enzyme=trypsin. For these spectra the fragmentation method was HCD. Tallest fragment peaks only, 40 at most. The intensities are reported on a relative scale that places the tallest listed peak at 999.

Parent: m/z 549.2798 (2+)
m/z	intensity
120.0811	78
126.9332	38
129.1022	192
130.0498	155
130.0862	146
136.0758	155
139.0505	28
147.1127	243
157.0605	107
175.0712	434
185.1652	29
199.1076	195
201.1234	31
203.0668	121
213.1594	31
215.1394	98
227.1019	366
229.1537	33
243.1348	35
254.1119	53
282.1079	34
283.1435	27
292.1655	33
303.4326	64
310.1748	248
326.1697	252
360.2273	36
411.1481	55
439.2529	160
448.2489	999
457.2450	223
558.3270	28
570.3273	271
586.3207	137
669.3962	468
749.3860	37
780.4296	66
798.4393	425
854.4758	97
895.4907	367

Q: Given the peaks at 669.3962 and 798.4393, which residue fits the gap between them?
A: The gap equals 129.0431 and corresponds to glutamate (E), which has a residue mass of 129.0426.

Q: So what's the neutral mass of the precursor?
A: 1096.545 Da, which is the difference m/z − 1.00728 multiplied by 2.

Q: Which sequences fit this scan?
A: DSPEVLFYK (99%)

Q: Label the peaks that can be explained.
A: 147.1127 [y1+ +K], 310.1748 [y2+ +Y], 457.2450 [y3+ +F], 570.3273 [y4+ +L], 669.3962 [y5+ +V], 798.4393 [y6+ +E], 895.4907 [y7+ +P], 448.2489 [y7++], 203.0668 [b2+ +DS], 129.1022 [y1-H2O+], 130.0862 [y1-NH3+], 292.1655 [y2-H2O+], 780.4296 [y6-H2O+], 282.1079 [b3-H2O+], 411.1481 [b4-H2O+], 175.0712 [a2+], 185.1652 [int VL-CO], 199.1076 [int PE-CO], 213.1594 [int VL], 227.1019 [int PE], 326.1697 [int PEV], 360.2273 [int VLF], 439.2529 [int PEVL], 586.3207 [int PEVLF], 749.3860 [int PEVLFY], 120.0811 [immonium F], 136.0758 [immonium Y]

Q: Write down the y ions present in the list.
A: y1, y2, y3, y4, y5, y6 and y7.

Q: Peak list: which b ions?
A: b2.

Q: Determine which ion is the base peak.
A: The peak at m/z 448.2489 is assigned to y7++, which represents the last 7 residues (PEVLFYK), charge 2+.

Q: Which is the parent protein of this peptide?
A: Uncharacterized protein (AWC38_SpisGene7838, A0A2B4SF73), residues 74 to 82.